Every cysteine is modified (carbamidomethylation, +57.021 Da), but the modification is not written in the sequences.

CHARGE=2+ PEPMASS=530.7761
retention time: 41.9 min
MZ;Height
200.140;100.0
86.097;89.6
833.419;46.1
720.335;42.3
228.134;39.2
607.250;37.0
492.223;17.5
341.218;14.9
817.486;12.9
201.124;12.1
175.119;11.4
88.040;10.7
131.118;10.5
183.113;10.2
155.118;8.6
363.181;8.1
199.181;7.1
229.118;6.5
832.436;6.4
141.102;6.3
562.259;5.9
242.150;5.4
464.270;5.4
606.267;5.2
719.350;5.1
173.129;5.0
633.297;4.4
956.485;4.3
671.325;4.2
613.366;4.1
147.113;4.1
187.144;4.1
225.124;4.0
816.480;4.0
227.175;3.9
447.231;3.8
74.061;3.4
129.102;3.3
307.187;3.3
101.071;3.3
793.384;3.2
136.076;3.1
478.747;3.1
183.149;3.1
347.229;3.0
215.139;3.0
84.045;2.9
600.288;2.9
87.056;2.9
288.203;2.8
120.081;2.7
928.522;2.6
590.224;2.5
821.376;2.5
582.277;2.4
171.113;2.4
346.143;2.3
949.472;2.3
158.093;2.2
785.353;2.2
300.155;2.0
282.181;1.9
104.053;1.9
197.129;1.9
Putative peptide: NILLN[Deamidated]EGMR
Estimated confidence: almost certain
Alternatives: nothing close
PTMs: deamidation on N5 | Theoretical neutral mass: 1059.5383 Da | Error: -0.6 ppm | Bond coverage: 6 of 8 | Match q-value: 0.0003 | Protein: Photosystem II D2 protein (psbD, P09192) | Neutral mass: 1059.538 Da
Assignments: imm(E-H2O) (84.045), imm(L/I) (86.097), a1 (87.056), imm(M) (104.053), y1-NH3 (158.093), y1 (175.119), internal-IL-CO (199.181), a2 (200.140), internal-LN[Deamidated]-CO (201.124), internal-IL (227.175), b2 (228.134), internal-LN[Deamidated] (229.118), b3 (341.218), y3 (363.181), y4 (492.223), y5-NH3 (590.224), y5 (607.250), y6 (720.335), y7 (833.419)

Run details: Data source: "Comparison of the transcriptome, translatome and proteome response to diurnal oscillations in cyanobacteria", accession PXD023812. Material from Synechocystis sp. PCC 6803 substr. GT-I was analysed. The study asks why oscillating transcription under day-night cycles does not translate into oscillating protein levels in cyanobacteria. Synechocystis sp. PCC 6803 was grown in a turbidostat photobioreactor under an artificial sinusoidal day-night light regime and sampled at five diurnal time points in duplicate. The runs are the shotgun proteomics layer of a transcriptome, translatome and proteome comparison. Recorded for this sample: strain: PCC 6803 substrain GT-I; material: cells; medium: BG-11; setting: turbidostat photobioreactor, artificial day-night light regime, 7% CO2. Enzyme: trypsin. The fragmentation method was HCD, and the measurements were made on Q Exactive HF.